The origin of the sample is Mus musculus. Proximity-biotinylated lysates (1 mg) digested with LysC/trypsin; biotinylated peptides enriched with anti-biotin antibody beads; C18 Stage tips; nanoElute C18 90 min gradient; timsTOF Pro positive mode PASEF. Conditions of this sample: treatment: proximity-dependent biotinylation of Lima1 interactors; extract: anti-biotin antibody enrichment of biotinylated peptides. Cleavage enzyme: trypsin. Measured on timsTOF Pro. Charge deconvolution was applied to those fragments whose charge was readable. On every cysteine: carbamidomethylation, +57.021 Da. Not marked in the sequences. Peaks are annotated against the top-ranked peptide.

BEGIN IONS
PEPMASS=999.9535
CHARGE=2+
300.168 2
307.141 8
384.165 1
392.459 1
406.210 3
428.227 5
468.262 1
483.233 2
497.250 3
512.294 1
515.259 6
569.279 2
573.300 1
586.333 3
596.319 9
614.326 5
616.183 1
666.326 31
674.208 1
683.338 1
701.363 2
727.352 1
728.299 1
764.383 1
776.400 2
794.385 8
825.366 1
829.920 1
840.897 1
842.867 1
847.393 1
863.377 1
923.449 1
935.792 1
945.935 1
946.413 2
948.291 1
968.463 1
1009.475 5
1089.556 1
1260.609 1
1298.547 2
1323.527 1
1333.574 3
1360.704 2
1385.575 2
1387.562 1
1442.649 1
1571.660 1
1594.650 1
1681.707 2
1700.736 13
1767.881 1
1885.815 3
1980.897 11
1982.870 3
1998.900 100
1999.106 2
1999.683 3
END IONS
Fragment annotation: 307.141 [y2]; 406.210 [y3]; 569.279 [y4]; 666.326 [y5]; 794.385 [y6]; 1009.475 [y8]; 1298.547 [y10]; 1385.575 [y11]; 1571.660 [y13]; 1885.815 [y15]; 300.168 [b2]; 428.227 [b3]; 515.259 [b4]; 614.326 [b5]; 701.363 [b6]; 1333.574 [b11]; 1681.707 [y14-H2O]; 497.250 [b4-H2O]; 596.319 [b5-H2O]; 683.338 [b6-H2O]; 586.333 [a5]; 1998.900 [parent]
Possible sequences:
#1 LWQSVSCESQQPYVCK	high
Molecular formula: C86H131N23O28S2 | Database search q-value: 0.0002 | From protein: Lymphocyte antigen 75 (Ly75, Q60767) | Protein positions: 326-341 | Taxon: Mus musculus | Peptide ends: one end was not made by the enzyme | Stretches of unproven order: C7-E8, S9-Q10, C15-K16